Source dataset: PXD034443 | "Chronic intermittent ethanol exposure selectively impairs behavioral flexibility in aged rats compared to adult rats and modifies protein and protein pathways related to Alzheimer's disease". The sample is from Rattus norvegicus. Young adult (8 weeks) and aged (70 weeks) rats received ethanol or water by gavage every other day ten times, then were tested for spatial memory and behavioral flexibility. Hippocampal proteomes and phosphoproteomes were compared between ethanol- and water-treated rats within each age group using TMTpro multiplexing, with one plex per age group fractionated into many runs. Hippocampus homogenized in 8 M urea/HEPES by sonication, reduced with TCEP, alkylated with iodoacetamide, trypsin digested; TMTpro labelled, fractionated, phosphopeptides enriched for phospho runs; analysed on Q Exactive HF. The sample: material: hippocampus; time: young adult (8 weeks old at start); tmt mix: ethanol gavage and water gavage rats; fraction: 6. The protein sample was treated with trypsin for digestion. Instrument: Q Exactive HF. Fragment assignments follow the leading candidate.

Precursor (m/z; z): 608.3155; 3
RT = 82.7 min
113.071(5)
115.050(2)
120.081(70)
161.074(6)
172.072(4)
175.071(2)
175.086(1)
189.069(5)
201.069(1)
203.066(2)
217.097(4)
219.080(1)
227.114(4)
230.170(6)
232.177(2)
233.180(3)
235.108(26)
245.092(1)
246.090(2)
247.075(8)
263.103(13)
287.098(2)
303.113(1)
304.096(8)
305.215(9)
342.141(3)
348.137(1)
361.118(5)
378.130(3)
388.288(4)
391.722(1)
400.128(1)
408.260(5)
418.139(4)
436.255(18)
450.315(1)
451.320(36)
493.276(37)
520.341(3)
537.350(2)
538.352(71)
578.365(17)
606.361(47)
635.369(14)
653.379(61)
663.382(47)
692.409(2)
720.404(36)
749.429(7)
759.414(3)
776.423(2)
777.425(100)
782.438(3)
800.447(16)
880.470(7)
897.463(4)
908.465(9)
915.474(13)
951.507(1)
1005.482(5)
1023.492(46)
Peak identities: y1+ 451.320 | y2+ 538.352 | y3+ 653.379 | y4+ 800.447 | y5+ 915.474 | b1+ 436.255 | b2+ 493.276 | b3+ 606.361 | b4+ 663.382 | b5+ 720.404 | b6+ 777.425 | b7+ 908.465 | b8+ 1023.492 | y2-H2O+ 520.341 | y3-H2O+ 635.369 | y4-H2O+ 782.438 | y4-H2O++ 391.722 | y5-H2O+ 897.463 | b6-H2O+ 759.414 | b8-H2O+ 1005.482 | a1+ 408.260 | a3+ 578.365 | a5+ 692.409 | a6+ 749.429 | a7+ 880.470 | internal-GG 115.050 | internal-GM-CO 161.074 | internal-GGG 172.072 | internal-DS-CO 175.071 | internal-GM 189.069 | internal-DS 203.066 | internal-MD-CO 219.080 | internal-DF-CO 235.108 | internal-GGM 246.090 | internal-MD 247.075 | internal-DF 263.103 | internal-GGGM 303.113 | internal-GMD 304.096 | internal-GGMD 361.118 | internal-DFD 378.130 | Imm-F 120.081 | cleaved tag 305.215
ID: [+304.2071]-MGLGGGMDFDSK[+304.2071], probability 99%
Chemical formula: C66[13C]14H129N15[15N]4O24S2; Monoisotopic mass: 1821.9250 Da; Precursor error: -0.2 ppm; Backbone bonds with an ion: 11 of 11; Protein match: NAD-dependent protein deacetylase sirtuin-2 (Sirt2, Q5RJQ4); Protein positions: 264-275; Precursor neutral mass: 1821.925 Da; Specificity: one end was not made by the enzyme